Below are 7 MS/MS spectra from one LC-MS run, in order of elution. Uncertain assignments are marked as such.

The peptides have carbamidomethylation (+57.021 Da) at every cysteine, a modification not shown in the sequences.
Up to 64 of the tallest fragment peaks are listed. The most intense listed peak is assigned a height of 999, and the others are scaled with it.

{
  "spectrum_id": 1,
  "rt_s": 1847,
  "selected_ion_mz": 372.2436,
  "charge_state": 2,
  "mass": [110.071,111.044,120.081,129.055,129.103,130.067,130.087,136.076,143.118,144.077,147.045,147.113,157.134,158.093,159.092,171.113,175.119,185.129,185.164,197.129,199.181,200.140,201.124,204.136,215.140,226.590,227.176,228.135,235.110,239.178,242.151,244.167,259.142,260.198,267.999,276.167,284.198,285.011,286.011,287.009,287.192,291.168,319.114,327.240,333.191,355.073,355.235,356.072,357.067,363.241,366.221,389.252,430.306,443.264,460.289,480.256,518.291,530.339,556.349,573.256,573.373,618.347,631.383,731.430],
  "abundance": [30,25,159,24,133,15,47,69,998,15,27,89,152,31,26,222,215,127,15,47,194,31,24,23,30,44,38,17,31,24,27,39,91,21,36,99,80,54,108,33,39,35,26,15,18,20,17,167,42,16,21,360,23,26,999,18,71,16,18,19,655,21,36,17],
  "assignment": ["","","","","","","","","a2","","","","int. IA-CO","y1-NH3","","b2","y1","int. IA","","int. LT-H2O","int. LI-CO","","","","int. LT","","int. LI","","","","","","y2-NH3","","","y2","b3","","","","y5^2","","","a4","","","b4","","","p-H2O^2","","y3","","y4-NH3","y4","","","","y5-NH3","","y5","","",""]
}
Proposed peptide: GLIALTR
Chance of being right: 0.70
Measured neutral mass: 742.473 Da

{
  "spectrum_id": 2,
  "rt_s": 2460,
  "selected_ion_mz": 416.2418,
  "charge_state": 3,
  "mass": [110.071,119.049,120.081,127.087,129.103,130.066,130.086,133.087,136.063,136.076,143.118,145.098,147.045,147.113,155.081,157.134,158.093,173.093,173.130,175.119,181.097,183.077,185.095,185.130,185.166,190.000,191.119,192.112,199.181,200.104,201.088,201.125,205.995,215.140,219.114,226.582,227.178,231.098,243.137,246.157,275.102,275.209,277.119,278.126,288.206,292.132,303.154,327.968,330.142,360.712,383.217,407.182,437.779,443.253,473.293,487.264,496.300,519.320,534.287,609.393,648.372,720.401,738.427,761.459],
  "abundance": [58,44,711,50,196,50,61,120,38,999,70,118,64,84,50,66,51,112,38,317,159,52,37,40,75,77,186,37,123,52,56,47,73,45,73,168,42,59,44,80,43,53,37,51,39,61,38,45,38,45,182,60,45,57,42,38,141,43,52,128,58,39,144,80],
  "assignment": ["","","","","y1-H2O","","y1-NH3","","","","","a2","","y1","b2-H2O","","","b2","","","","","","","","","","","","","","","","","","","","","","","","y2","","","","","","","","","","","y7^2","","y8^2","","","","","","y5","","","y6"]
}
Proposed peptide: ATEALLEMLKK
Chance of being right: 0.90
Formula: C55H99N13O17S
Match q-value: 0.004
Measured neutral mass: 1245.704 Da
Residues whose order the peaks leave open: A1-T2, E7-L9

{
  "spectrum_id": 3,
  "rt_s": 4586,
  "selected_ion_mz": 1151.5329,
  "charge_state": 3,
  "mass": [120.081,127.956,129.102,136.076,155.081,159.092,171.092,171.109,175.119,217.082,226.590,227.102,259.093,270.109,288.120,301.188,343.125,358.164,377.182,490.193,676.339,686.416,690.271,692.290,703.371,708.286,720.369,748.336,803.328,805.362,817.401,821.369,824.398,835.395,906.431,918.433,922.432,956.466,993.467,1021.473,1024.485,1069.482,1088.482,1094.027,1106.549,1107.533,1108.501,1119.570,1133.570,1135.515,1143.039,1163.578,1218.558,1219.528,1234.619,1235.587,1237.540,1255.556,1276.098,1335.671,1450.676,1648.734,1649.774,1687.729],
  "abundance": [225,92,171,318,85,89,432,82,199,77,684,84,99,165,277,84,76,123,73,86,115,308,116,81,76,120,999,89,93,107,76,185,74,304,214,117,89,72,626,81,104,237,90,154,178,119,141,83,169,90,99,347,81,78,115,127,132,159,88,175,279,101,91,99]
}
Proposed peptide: no peptide assigned
Measured neutral mass: 3451.577 Da

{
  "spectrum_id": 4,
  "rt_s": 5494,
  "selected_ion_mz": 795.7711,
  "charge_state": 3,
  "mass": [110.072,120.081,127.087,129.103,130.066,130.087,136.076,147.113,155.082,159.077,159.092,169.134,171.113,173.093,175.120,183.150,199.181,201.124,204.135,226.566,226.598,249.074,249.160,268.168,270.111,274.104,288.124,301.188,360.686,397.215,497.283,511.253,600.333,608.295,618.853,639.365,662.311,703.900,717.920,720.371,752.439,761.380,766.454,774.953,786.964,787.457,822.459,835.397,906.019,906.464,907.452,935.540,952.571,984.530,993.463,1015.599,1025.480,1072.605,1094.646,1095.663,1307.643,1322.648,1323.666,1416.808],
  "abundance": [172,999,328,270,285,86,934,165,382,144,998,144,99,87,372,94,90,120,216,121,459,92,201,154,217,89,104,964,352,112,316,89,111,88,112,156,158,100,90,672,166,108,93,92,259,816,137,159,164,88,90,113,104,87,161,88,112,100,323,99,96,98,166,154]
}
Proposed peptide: not identified
Measured neutral mass: 2384.291 Da

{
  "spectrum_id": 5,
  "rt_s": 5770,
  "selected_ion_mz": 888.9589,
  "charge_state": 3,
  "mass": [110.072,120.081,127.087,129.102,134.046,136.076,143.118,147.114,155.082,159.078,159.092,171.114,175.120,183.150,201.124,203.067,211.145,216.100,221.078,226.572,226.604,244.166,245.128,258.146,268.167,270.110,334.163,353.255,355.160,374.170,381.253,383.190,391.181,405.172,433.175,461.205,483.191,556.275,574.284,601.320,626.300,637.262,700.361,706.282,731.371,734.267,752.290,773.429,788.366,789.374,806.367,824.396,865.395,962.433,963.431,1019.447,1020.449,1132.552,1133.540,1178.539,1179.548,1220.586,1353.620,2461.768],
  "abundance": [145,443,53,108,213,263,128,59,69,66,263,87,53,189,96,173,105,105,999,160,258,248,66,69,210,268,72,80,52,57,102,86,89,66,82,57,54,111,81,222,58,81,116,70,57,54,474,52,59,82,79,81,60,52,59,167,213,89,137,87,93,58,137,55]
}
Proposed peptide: unassigned
Measured neutral mass: 2663.855 Da

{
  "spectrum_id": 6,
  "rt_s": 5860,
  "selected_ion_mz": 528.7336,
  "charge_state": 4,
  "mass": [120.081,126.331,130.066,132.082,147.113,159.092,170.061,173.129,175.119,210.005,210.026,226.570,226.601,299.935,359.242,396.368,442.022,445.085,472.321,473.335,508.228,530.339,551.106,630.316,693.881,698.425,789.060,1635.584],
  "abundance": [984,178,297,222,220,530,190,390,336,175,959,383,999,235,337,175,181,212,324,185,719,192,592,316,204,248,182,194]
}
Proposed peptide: none found
Measured neutral mass: 2110.905 Da

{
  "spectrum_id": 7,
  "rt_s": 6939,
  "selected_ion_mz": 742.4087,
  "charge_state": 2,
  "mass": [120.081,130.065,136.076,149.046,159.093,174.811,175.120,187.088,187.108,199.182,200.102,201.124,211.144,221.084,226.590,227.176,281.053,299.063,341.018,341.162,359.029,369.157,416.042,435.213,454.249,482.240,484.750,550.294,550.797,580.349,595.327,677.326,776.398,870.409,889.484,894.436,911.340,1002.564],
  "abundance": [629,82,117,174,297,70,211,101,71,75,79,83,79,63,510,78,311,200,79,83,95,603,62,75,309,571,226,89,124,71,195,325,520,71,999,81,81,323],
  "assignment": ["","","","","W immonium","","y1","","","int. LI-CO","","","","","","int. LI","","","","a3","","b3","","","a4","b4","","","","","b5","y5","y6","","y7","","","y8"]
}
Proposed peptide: [Gln->pyro-Glu]-QAWLILVEELMR
Chance of being right: 0.90
Formula: C69H110N16O18S
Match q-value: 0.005
Measured neutral mass: 1482.803 Da
Residues whose order the peaks leave open: Q1-W3, E8-M11

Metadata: The biological material was derived from Arabidopsis thaliana. Recorded for this sample: strain: Col-0; genotype: wild type; treatment: 15N metabolic labelling. The digesting enzyme was trypsin. The instrument in this experiment was Orbitrap Exploris 240; ions were fragmented by HCD.